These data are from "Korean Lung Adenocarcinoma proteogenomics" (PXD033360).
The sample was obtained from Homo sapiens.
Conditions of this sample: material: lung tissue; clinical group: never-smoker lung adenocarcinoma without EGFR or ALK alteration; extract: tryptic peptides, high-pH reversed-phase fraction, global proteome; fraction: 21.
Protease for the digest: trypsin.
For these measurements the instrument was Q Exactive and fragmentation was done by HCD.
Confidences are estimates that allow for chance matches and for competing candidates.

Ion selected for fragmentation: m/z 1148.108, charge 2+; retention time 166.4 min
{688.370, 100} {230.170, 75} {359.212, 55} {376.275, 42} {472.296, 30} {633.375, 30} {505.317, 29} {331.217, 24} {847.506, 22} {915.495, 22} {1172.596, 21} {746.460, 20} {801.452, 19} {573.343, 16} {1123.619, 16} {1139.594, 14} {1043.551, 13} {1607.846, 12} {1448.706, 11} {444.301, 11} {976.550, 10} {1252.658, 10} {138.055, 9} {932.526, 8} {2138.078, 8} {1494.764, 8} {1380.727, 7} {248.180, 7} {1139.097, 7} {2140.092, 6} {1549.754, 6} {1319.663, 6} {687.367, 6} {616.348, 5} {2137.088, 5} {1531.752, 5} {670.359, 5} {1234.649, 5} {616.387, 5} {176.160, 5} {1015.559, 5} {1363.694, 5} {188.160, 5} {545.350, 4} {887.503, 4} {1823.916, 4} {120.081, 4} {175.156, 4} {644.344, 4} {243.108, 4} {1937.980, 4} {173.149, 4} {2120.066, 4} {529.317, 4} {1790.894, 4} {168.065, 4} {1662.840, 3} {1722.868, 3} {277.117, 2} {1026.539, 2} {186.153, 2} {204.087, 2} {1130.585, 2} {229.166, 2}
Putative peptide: [+229.1629]-ELTDLNQEFETLQEK[+229.1629]
How sure: 0.99
Also possible: none
Mods: a TMT 6/10/11-plex tag on the N-terminus and a TMT 6/10/11-plex tag on K15
Monoisotopic mass: 2294.2048 Da
Intensity explained: 87%
Backbone bonds with an ion: 14 of 14
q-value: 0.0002
Protein match: Laminin subunit alpha-3 (LAMA3, Q16787)
Position in protein: 1894-1908
Protein's organism: Homo sapiens
Residues the ladder does not order: none
Annotation:
* 120.08 = F immonium
* 230.17 = cleaved tag
* 243.11 = int NQ
* 277.12 = int EF
* 331.22 = a1
* 359.21 = b1
* 376.28 = y1
* 444.30 = a2
* 472.30 = b2
* 505.32 = y2
* 545.35 = a3
* 573.34 = b3
* 616.35 = y3-NH3
* 633.38 = y3
* 670.36 = b4-H2O
* 688.37 = b4
* 746.46 = y4
* 801.45 = b5
* 847.51 = y5
* 887.50 = a6
* 915.50 = b6
* 976.55 = y6
* 1015.56 = a7
* 1043.55 = b7
* 1123.62 = y7
* 1139.10 = prec-H2O^2
* 1139.59 = prec-NH3^2
* 1172.60 = b8
* 1234.65 = y8-H2O
* 1252.66 = y8
* 1319.66 = b9
* 1363.69 = y9-NH3
* 1380.73 = y9
* 1448.71 = b10
* 1494.76 = y10
* 1531.75 = b11-H2O
* 1549.75 = b11
* 1607.85 = y11
* 1662.84 = b12
* 1722.87 = y12
* 1790.89 = b13
* 1823.92 = y13